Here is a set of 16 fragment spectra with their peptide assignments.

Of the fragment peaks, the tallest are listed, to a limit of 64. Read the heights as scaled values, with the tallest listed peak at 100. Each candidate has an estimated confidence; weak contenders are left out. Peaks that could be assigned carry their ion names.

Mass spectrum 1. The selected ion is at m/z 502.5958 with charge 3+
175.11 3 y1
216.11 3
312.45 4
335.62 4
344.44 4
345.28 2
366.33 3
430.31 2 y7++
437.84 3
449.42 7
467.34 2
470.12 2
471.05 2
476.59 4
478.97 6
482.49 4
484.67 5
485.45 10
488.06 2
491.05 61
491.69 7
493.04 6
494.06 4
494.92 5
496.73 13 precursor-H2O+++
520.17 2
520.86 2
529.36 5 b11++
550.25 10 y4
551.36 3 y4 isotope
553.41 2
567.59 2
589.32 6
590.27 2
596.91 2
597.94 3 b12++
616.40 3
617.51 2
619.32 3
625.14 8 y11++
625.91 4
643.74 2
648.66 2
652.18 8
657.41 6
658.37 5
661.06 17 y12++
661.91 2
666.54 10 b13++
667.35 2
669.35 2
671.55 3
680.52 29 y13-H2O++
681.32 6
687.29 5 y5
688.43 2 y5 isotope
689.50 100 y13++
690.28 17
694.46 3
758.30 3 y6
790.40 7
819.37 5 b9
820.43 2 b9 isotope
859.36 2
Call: KGAGSVFTAHTHHR
Certainty: 99%
From protein: Large ribosomal subunit protein uL2 (BEMITA_LOCUS7002, A0A9P0AD58) | Species: Bemisia tabaci | Precursor neutral mass: 1504.766 Da | Residues whose order the peaks leave open: G4-F7

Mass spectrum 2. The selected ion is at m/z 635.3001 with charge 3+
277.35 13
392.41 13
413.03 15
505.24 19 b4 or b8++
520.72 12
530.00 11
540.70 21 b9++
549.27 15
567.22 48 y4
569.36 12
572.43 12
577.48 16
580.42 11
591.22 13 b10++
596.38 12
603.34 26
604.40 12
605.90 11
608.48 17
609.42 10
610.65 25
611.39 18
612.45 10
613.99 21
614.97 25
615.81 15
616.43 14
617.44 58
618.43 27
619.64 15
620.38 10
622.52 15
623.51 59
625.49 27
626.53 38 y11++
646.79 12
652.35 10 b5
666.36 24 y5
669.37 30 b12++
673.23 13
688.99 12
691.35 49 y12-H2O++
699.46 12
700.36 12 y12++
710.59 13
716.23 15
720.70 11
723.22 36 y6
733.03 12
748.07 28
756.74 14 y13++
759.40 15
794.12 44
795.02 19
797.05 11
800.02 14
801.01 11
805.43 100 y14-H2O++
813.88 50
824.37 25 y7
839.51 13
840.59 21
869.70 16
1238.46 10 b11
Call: YLDLFNNEATGVDNYR
Certainty: 99%
From protein: Acidic leucine-rich nuclear phosphoprotein 32 family member A (BEMITA_LOCUS7845, A0A9P0ACN9) | Species: Bemisia tabaci | Precursor neutral mass: 1902.878 Da | Residues whose order the peaks leave open: Y1-D3, N6-A9, D13-R16

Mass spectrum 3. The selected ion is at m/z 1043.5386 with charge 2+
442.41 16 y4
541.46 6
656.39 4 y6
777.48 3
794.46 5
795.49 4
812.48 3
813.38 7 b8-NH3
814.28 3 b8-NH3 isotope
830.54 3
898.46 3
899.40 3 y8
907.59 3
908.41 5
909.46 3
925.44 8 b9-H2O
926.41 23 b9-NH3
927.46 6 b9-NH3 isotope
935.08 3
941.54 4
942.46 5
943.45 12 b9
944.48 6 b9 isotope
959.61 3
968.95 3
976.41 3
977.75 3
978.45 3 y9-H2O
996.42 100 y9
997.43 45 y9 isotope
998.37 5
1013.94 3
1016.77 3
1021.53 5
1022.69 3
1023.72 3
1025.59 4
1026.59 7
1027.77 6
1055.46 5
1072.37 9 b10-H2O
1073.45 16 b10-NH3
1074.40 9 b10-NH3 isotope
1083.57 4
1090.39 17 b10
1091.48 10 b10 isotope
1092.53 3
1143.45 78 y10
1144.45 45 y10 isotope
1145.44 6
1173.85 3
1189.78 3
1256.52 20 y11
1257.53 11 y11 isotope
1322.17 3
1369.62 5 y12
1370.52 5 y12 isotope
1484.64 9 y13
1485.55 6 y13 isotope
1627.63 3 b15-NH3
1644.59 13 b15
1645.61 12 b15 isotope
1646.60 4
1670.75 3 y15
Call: NLGMSVDLLFPNEDVPLGR
Certainty: 99%
From protein: Nuclear receptor coactivator 5 (BEMITA_LOCUS8221, A0A9P0A9C7) | Species: Bemisia tabaci | Precursor neutral mass: 2085.063 Da | Residues whose order the peaks leave open: N1-M4, S5-V6, N12-E13, D14-V15, P16-R19

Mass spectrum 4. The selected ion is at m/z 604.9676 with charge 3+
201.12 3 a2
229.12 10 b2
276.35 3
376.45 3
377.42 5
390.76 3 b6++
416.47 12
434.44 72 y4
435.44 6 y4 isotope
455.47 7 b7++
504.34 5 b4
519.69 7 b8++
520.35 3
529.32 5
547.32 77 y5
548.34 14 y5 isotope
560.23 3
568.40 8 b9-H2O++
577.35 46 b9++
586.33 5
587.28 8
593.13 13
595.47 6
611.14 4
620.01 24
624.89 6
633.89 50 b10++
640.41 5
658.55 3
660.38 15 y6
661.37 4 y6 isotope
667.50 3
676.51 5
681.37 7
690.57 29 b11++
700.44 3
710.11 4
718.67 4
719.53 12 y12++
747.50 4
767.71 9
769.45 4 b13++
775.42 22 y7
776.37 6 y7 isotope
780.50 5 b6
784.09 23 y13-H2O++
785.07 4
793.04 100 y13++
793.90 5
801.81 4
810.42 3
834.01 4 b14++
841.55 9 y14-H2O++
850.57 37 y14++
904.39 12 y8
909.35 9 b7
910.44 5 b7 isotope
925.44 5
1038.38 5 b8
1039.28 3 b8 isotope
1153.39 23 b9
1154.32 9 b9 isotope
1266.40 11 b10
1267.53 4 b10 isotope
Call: LDFKEFEEDILGTEK
Certainty: 99%
From protein: Uncharacterized protein (BEMITA_LOCUS1205, A0A9P0A0Q4) | Species: Bemisia tabaci | Precursor neutral mass: 1811.881 Da | Residues whose order the peaks leave open: E5-F6, G12-T13

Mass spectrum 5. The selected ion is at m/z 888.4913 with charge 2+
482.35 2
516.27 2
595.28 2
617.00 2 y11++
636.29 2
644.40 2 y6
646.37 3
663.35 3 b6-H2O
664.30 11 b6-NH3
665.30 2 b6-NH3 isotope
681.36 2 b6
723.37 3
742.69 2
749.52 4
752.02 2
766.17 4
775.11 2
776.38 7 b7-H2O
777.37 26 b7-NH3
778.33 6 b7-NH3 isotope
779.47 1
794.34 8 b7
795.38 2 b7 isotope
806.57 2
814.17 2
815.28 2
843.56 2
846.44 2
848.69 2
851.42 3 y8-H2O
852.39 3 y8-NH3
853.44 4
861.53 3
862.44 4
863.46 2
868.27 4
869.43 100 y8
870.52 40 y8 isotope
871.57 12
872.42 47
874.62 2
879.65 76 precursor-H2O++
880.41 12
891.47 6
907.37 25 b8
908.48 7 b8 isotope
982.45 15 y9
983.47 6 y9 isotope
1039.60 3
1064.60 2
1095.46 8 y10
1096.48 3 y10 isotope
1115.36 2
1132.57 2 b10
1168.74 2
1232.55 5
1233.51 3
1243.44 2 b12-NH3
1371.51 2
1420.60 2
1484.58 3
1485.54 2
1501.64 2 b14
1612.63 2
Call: QVQSTHLIPQGAQIQK
Certainty: 99%
From protein: Uncharacterized protein (BEMITA_LOCUS3654, A0A9P0A2D7) | Species: Bemisia tabaci | Precursor neutral mass: 1774.968 Da | Residues whose order the peaks leave open: Q1-T5, P9-Q10, G11-I14, Q15-K16

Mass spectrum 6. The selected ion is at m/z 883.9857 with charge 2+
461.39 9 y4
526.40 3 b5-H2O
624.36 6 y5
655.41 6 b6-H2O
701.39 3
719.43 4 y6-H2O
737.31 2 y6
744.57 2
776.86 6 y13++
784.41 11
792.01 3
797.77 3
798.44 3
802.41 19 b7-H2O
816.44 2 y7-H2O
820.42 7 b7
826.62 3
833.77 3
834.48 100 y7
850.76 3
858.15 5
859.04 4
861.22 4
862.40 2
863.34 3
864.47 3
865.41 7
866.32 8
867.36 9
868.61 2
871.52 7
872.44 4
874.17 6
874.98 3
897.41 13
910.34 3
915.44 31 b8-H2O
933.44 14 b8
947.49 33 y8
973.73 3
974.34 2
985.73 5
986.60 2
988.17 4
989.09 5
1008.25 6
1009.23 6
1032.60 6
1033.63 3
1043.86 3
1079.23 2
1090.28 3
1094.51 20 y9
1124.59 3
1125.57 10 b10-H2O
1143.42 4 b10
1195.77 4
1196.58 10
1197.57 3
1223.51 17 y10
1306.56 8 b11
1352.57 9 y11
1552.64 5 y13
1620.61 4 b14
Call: TISLEEFLPIYSQVK
Certainty: 99%
From protein: Myosin light chain alkali (BEMITA_LOCUS13167, A0A9P0AHW2) | Species: Bemisia tabaci | Precursor neutral mass: 1765.957 Da | Residues whose order the peaks leave open: T1-I2, S3-L4, S12-V14

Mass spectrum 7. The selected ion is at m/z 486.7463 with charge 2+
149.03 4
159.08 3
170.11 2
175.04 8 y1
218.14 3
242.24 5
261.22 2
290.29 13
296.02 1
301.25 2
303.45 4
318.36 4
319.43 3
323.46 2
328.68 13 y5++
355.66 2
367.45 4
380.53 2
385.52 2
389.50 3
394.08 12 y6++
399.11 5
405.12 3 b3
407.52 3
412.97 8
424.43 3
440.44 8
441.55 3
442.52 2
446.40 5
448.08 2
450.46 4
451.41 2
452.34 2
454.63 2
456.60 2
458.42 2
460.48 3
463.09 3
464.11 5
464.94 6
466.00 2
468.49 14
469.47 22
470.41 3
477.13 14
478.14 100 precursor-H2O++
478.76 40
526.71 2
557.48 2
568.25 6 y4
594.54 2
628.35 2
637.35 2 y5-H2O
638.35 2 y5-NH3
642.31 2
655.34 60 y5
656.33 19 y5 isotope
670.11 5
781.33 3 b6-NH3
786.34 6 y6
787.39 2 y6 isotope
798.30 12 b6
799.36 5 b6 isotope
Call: WMSQHKR
Certainty: 99%
From protein: SGNH hydrolase-type esterase domain-containing protein (BEMITA_LOCUS11056, A0A9P0AGD4) | Species: Bemisia tabaci | Precursor neutral mass: 971.478 Da | Residues whose order the peaks leave open: Q4-K6

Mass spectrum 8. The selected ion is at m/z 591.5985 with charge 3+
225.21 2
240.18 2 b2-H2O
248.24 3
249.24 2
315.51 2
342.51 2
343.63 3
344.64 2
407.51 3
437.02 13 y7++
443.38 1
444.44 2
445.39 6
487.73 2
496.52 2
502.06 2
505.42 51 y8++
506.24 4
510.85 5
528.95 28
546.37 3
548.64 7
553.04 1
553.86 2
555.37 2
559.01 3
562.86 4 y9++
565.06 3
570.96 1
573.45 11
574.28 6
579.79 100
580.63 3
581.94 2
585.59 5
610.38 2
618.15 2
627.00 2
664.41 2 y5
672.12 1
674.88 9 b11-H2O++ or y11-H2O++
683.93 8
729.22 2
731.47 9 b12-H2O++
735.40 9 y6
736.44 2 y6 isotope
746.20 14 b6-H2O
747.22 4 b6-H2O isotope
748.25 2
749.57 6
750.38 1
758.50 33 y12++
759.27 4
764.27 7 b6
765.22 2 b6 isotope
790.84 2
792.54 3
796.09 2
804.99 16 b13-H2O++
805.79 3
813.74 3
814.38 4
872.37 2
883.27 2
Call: EKC(mmts)NQDHHAQELFK
Certainty: 99%
From protein: Cytochrome b-c1 complex subunit 6 (BEMITA_LOCUS12698, A0A9P0AJH9) | Species: Bemisia tabaci | Precursor neutral mass: 1771.774 Da | Residues whose order the peaks leave open: E1-K2, C3-Q5, Q10-K14

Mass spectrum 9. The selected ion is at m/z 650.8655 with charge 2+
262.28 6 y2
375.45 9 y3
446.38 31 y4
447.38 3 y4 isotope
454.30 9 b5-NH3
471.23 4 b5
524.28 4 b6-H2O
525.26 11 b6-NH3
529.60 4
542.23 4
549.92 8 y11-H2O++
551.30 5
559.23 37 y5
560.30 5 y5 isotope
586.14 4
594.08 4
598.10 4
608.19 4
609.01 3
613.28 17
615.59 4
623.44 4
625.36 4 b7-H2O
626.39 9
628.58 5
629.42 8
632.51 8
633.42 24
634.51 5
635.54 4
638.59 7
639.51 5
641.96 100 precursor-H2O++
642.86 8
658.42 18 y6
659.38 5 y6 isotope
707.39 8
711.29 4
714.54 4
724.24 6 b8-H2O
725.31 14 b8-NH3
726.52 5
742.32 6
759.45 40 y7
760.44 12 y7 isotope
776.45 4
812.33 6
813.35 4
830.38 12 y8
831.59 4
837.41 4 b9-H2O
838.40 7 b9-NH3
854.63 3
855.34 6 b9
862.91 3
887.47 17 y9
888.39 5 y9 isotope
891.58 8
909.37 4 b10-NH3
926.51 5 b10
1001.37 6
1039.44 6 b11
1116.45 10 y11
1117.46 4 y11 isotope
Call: LADNGATVIALSR
Certainty: 99%
From protein: L-xylulose reductase (BEMITA_LOCUS264, A0A9P0EXZ0) | Species: Bemisia tabaci | Precursor neutral mass: 1299.716 Da | Residues whose order the peaks leave open: L1-A2, D3-N4, S12-R13

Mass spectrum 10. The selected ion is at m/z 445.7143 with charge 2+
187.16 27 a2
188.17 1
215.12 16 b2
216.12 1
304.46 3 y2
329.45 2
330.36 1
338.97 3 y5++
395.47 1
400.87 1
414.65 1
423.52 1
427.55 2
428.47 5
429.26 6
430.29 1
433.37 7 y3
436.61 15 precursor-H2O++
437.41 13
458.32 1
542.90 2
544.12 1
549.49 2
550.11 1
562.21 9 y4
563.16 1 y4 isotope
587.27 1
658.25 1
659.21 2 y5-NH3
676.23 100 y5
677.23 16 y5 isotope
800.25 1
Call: TLNEEER
Certainty: 99%
Precursor neutral mass: 889.414 Da | Residues whose order the peaks leave open: T1-L2, E6-R7

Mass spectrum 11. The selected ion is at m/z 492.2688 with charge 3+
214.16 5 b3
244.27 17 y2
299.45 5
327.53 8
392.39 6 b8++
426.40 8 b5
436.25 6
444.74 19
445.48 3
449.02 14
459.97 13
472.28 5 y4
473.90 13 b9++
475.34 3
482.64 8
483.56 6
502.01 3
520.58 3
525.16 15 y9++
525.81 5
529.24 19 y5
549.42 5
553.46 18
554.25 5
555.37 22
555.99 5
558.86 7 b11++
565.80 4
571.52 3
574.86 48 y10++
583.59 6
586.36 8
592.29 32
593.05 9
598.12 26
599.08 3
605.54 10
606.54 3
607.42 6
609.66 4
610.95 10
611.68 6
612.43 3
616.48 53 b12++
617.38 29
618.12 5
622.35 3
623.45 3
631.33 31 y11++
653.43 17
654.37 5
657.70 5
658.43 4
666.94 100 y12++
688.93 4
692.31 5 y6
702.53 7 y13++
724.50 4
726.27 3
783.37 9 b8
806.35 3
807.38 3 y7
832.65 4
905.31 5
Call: AAALVNKDYGLDPK
Certainty: 99%
From protein: fumarate hydratase (BEMITA_LOCUS5487, A0A7S5HFZ5) | Species: Bemisia tabaci | Precursor neutral mass: 1473.785 Da | Residues whose order the peaks leave open: N6-K7, P13-K14

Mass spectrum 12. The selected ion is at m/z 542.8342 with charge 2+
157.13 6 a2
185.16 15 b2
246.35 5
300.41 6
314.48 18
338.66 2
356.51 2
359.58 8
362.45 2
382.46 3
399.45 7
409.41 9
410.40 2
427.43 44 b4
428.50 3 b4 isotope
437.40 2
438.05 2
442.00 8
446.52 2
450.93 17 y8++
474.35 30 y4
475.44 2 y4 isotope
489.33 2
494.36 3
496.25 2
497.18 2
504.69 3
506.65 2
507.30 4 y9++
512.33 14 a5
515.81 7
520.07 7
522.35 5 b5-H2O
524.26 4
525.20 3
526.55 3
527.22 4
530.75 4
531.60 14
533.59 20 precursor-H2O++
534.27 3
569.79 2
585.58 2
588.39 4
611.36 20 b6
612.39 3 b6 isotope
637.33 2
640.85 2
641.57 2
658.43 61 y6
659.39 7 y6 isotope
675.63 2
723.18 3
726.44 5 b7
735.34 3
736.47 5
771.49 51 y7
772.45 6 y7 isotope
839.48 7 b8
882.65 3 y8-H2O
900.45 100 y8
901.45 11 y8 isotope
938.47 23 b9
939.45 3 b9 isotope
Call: AIEILADIVK
Certainty: 99%
From protein: Mitochondrial-processing peptidase subunit beta (BEMITA_LOCUS2702, A0A9P0C9D3) | Species: Bemisia tabaci | Precursor neutral mass: 1083.654 Da | Residues whose order the peaks leave open: L5-A6

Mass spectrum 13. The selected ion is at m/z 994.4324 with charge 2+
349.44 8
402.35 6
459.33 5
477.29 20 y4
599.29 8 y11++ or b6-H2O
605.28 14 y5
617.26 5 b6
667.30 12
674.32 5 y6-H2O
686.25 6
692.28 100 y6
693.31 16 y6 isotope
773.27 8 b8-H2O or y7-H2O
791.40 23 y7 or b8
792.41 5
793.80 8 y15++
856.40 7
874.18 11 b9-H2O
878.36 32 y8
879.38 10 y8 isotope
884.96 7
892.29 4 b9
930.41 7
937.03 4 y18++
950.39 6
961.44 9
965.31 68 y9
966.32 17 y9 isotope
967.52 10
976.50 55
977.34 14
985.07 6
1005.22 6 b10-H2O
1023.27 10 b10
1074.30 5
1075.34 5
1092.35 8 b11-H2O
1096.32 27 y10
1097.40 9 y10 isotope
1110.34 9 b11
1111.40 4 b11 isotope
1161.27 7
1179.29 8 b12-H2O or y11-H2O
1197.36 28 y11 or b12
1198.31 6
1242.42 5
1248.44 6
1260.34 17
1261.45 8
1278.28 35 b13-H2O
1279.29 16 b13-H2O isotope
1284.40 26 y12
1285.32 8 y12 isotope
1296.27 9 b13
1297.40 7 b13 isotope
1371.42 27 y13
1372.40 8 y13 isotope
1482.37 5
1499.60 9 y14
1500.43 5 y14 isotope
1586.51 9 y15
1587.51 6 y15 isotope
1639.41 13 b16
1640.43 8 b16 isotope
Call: DSQASQSSTMSSVSQQSSR
Certainty: 99%
From protein: Synapsin ATP-binding domain-containing protein (BEMITA_LOCUS1902, A0A9P0EZH1) | Species: Bemisia tabaci | Precursor neutral mass: 1986.850 Da | Residues whose order the peaks leave open: S2-A4, S8-T9, S12-V13, S17-R19

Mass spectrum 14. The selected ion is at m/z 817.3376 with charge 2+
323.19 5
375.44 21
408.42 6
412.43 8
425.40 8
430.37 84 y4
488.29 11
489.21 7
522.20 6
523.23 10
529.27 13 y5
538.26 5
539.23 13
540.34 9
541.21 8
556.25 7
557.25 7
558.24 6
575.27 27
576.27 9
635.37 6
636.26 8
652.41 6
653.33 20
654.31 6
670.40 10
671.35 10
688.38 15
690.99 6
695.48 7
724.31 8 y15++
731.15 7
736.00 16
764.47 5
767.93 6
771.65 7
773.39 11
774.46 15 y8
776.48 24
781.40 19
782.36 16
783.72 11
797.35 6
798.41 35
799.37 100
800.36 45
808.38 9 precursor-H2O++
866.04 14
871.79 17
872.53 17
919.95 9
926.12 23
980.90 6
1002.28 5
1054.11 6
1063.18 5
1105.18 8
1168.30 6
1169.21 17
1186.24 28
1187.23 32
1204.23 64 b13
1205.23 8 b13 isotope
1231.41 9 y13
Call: DATDGGDNNGGMVPADK
Certainty: 90%
Precursor neutral mass: 1632.661 Da | Residues whose order the peaks leave open: D1-A2, T3-D4, G5-N9, G10-M12, P14-K17

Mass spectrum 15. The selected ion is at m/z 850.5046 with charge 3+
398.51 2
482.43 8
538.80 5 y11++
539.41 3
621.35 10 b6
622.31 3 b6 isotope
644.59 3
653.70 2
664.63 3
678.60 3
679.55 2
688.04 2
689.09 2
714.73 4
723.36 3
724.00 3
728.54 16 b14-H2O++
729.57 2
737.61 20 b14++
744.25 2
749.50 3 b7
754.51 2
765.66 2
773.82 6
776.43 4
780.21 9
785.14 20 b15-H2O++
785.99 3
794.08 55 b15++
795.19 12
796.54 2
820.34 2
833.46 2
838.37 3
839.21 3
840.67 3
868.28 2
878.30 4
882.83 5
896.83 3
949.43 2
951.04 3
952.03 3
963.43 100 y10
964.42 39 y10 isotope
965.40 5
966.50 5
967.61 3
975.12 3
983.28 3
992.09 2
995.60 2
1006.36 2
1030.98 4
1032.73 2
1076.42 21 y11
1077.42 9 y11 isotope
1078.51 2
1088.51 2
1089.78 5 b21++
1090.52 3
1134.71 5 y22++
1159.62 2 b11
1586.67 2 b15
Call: APLPEIKPTVIQSVLPAPVNIGPAK
Certainty: 90%
From protein: Uncharacterized protein (BEMITA_LOCUS4263, A0A9P0A5G2) | Species: Bemisia tabaci | Precursor neutral mass: 2548.492 Da | Residues whose order the peaks leave open: A1-L3, P4-I6, P8-I11, Q12-V14, P16-I21, G22-K25

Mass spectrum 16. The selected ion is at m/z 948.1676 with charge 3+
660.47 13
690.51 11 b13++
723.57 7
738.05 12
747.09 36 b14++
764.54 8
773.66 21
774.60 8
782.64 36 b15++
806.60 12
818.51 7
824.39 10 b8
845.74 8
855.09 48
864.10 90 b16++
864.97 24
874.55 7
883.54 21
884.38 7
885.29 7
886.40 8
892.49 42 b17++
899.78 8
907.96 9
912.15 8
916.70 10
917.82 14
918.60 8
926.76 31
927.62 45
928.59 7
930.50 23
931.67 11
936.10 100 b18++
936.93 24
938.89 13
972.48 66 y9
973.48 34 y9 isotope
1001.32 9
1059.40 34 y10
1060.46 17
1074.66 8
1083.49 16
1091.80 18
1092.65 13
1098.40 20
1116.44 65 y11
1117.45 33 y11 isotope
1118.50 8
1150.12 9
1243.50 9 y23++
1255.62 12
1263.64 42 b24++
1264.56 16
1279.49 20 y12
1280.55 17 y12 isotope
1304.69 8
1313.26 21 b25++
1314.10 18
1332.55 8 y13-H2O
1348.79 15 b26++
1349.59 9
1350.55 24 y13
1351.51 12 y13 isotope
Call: ATSPRPLTPMAQQIAYGSPTNPFVVAK
Certainty: 99%
From protein: PDZ and LIM domain protein Zasp (BEMITA_LOCUS6329, A0A9P0CF36) | Species: Bemisia tabaci | Precursor neutral mass: 2841.481 Da | Residues whose order the peaks leave open: A1-P4, R5-T8, P9-Q13, P19-V24

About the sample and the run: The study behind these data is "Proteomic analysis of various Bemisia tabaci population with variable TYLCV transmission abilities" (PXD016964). Sampled organism(s): Bemisia tabaci. Recorded for this sample: material: whole adult insects; medium: cotton seedlings. Enzyme: trypsin. The experiment used LTQ Orbitrap Velos as its mass spectrometer. Expect fragment mass errors of up to 0.5 m/z.